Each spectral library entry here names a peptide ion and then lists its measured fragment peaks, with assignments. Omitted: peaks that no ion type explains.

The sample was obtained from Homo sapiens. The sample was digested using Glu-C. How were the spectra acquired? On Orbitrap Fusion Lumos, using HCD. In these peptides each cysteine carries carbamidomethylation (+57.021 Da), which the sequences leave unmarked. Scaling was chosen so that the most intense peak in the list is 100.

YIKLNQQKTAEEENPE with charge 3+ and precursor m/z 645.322
m/z 136.076 (I=8.5) [Y immonium] m/z 148.061 (I=2.5) [y1] m/z 173.092 (I=2.0) [int. TA]
m/z 201.087 (I=1.6) [int. AE] m/z 227.103 (I=9.4) [y2-H2O] m/z 241.082 (I=2.4) [int. EE-H2O]
m/z 242.187 (I=1.5) [int. IK] m/z 245.114 (I=100.0) [y2] m/z 249.160 (I=16.0) [a2]
m/z 259.093 (I=3.3) [int. EE] m/z 277.155 (I=5.4) [b2] m/z 342.130 (I=1.5) [y3-NH3]
m/z 355.126 (I=1.9) [int. EEN-H2O] m/z 359.157 (I=2.6) [y3] m/z 373.136 (I=1.9) [int. EEN]
m/z 405.250 (I=1.9) [b3] m/z 500.324 (I=1.9) [b4-H2O] m/z 518.335 (I=5.3) [b4]
m/z 632.378 (I=3.2) [b5] m/z 659.363 (I=3.9) [b11^2+] m/z 714.878 (I=1.5) [b12-H2O^2+]
m/z 715.376 (I=2.2) [b12-NH3^2+] m/z 723.884 (I=5.0) [b12^2+] m/z 760.437 (I=2.7) [b6]
m/z 779.400 (I=2.4) [b13-H2O^2+] m/z 779.899 (I=3.1) [b13-NH3^2+] m/z 788.406 (I=7.9) [b13^2+]
m/z 836.422 (I=2.5) [b14-H2O^2+] m/z 836.916 (I=8.2) [b14-NH3^2+] m/z 845.427 (I=14.7) [b14^2+]
m/z 845.927 (I=17.9) [b14^2+ M+1] m/z 888.495 (I=3.5) [b7] m/z 1016.591 (I=2.1) [b8]
m/z 1188.674 (I=1.6) [b10] m/z 1317.716 (I=1.7) [b11]
Est. probability: 0.99

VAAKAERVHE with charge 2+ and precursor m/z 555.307
m/z 84.082 (I=22.9) [K-NH3 immonium] m/z 110.072 (I=10.7) [H immonium] m/z 143.120 (I=27.0) [a2]
m/z 148.062 (I=8.1) [y1] m/z 171.115 (I=43.2) [b2] m/z 200.142 (I=28.6) [int. AK]
m/z 242.152 (I=13.1) [b3] m/z 285.123 (I=20.7) [y2] m/z 370.248 (I=5.3) [b4]
m/z 434.741 (I=41.4) [y7^2+] m/z 456.260 (I=4.8) [int. AERV] m/z 470.260 (I=64.4) [y8^2+]
m/z 481.787 (I=50.6) [b9^2+] m/z 496.770 (I=7.2) [y9-H2O^2+] m/z 505.779 (I=68.4) [y9^2+]
m/z 540.294 (I=10.6) [y4] m/z 546.307 (I=18.3) [precursor-H2O^2+] m/z 651.329 (I=5.1) [y5-H2O]
m/z 669.340 (I=24.3) [y5] m/z 726.431 (I=8.1) [b7] m/z 740.378 (I=100.0) [y6]
m/z 825.504 (I=8.7) [b8] m/z 868.475 (I=34.5) [y7] m/z 939.512 (I=41.5) [y8]
m/z 1010.547 (I=7.7) [y9]
Est. probability: 0.99

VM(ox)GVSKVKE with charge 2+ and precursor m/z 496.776
m/z 84.045 (I=39.4) [E-H2O immonium] m/z 84.081 (I=16.7) [K-NH3 immonium] m/z 102.055 (I=68.2) [E immonium]
m/z 130.050 (I=36.9) [y1-H2O] m/z 148.061 (I=100.0) [y1] m/z 183.113 (I=19.2) [b2-CH4SO]
m/z 240.134 (I=7.5) [b3-CH4SO] m/z 247.111 (I=22.3) [b2] m/z 276.156 (I=22.1) [y2]
m/z 304.133 (I=17.4) [b3] m/z 372.224 (I=10.4) [int. GVSK] m/z 375.205 (I=5.4) [a4]
m/z 375.225 (I=7.2) [y3] m/z 403.202 (I=5.7) [b4] m/z 415.243 (I=23.4) [y8-CH4SO^2+]
m/z 423.249 (I=5.4) [b8^2+] m/z 438.236 (I=10.3) [y8-H2O^2+] m/z 443.298 (I=10.4) [int. SKVK]
m/z 447.242 (I=41.3) [y8^2+] m/z 464.777 (I=34.4) [precursor-CH4SO^2+] m/z 590.351 (I=27.3) [y5]
m/z 618.327 (I=8.1) [b6] m/z 653.399 (I=5.8) [b7-CH4SO] m/z 689.416 (I=6.9) [y6]
m/z 717.401 (I=6.2) [b7] m/z 746.440 (I=89.3) [y7] m/z 829.478 (I=8.9) [y8-CH4SO]
m/z 893.475 (I=14.4) [y8]
Est. probability: 0.99